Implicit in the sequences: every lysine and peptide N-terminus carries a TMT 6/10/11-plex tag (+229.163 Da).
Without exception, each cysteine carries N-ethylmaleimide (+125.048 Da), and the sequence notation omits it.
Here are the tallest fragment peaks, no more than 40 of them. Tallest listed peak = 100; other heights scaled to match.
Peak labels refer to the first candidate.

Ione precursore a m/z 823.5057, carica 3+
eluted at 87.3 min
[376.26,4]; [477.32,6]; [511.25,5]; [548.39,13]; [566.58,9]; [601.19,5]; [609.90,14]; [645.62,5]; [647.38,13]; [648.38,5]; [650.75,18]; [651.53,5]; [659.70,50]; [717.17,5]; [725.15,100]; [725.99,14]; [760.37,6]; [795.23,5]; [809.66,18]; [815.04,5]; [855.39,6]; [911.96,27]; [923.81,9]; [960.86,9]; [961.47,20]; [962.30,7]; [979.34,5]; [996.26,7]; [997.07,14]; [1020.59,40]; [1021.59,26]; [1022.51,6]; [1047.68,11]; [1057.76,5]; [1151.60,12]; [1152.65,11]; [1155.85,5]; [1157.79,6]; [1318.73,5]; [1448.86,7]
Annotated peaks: 376.26 [y1 +K]; 477.32 [y2 +T]; 548.39 [y3 +A]; 647.38 [y4 +V]; 760.37 [y5 +L]; 1020.59 [y7 +PY]; 1151.60 [y8 +M]; 566.58 [b6++]; 609.90 [b7++ +S]; 659.70 [b8++ +V]; 1448.86 [b9 +M]; 725.15 [b9++]; 911.96 [b12++ +PYL]; 961.47 [b13++ +V]; 997.07 [b14++ +A]; 650.75 [b8-H2O++ or b8-NH3++]; 648.38 [y4 13C]; 1021.59 [y7 13C]
Top candidate: KGIFVQSVMPYLVATK, probability 0.99
Calculated mass: 2467.4845 Da
Error: +4.4 ppm
Intensity explained: 71%
Cleavages seen: 9 of 15
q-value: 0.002
Organism: Mus musculus
Peptide ends: one end was not made by the enzyme

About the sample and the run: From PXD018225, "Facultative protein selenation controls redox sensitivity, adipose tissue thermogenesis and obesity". Sampled organism(s): Mus musculus. Protease for the digest: trypsin. Measured on LTQ Orbitrap Velos (CID). Fragment masses are of low resolution, good to about 0.5 m/z.